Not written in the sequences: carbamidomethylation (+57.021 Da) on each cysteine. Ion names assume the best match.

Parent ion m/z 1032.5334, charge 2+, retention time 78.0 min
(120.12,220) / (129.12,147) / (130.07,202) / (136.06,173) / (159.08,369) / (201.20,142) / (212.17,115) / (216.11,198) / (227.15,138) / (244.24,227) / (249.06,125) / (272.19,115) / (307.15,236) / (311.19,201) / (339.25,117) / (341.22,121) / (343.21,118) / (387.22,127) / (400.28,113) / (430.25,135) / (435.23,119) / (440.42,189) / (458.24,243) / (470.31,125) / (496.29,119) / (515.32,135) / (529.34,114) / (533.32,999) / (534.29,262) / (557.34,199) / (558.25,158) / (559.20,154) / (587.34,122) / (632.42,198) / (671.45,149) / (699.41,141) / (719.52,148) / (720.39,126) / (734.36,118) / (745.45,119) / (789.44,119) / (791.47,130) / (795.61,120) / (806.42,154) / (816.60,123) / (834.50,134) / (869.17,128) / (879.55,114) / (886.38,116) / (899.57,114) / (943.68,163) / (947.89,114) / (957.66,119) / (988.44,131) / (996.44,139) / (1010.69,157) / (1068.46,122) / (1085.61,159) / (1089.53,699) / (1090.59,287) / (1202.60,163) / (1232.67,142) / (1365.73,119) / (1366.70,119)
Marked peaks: {"imm F": 120.12, "y(1)-H2O": 129.12, "y(1)-NH3": 130.07, "imm Y": 136.06, "imm W": 159.08, "y(2)": 307.15, "a(4)": 400.28, "b(5)": 529.34, "y(4)": 533.32, "y(4) M+1": 534.29, "y(5)": 632.42, "a(7)": 671.45, "b(7)": 699.41, "a(8)": 834.50, "y(9)": 1089.53, "y(9) M+1": 1090.59, "y(10)": 1202.60, "y(11)": 1365.73, "y(11) M+1": 1366.70}
Potential peptides:
1. ALGWTGIYIPNVFVPECK: 90%
Mods: only the fixed ones
Theoretical neutral mass: 2063.0550 Da
Bonds covered: 7 of 17
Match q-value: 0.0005

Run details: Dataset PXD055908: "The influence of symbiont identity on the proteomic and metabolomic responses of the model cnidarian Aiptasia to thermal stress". This one is from Exaiptasia diaphana. The sample: material: host tissue fraction (symbionts removed). Protein cleavage by trypsin. The peptide ions were fragmented by HCD; the mass spectrometer was Orbitrap Fusion Lumos. Fragment tolerance: 0.5 m/z.